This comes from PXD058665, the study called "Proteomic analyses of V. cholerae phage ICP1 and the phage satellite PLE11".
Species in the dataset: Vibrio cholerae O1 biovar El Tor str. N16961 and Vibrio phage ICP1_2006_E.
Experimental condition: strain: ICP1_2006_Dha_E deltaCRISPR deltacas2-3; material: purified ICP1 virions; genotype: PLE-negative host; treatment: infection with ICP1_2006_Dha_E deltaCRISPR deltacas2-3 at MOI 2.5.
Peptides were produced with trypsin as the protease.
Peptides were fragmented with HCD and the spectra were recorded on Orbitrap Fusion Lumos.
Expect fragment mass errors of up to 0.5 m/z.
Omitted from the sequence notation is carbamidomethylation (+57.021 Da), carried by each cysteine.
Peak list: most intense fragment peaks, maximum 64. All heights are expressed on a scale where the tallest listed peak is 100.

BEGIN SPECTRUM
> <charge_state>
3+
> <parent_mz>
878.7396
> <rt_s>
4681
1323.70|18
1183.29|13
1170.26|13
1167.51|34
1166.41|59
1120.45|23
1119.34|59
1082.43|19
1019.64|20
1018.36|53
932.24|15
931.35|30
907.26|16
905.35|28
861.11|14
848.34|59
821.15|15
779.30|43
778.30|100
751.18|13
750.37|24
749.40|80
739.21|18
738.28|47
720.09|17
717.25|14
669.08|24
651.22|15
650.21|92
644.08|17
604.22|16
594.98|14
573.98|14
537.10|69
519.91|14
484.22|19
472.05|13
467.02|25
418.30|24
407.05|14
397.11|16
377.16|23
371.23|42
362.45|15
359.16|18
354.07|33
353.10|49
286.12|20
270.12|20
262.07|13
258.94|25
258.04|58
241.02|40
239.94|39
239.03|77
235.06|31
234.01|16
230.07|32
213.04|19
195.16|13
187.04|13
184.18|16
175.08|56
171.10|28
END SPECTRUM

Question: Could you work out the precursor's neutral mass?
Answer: It comes to 2633.197 Da, via (m/z − 1.00728) × 3.

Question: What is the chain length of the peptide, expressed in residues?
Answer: A total of 23 residues.

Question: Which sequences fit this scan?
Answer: QEIIDSM[Oxidation]GENNGFTSM[Oxidation]VVLCTTR
Estimated probability: 99%

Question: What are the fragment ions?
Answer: 175.08 -> y1, 377.16 -> y3, 537.10 -> y4, 650.21 -> y5, 749.40 -> y6, 848.34 -> y7, 1082.43 -> y9, 1183.29 -> y10, 1018.36 -> y18++, 258.04 -> b2, 371.23 -> b3, 484.22 -> b4, 359.16 -> y3-H2O, 241.02 -> b2-NH3, 353.10 -> b3-H2O, 717.25 -> b13-H2O++, 230.07 -> a2, 651.22 -> y5 isotope, 750.37 -> y6 isotope

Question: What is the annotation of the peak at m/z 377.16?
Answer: m/z 377.16 = y3; the last 3 residues (TTR), charge 1+.

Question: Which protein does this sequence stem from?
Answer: Putative major head protein (ORF122, F1D1E5, Vibrio phage), residues 189 to 211.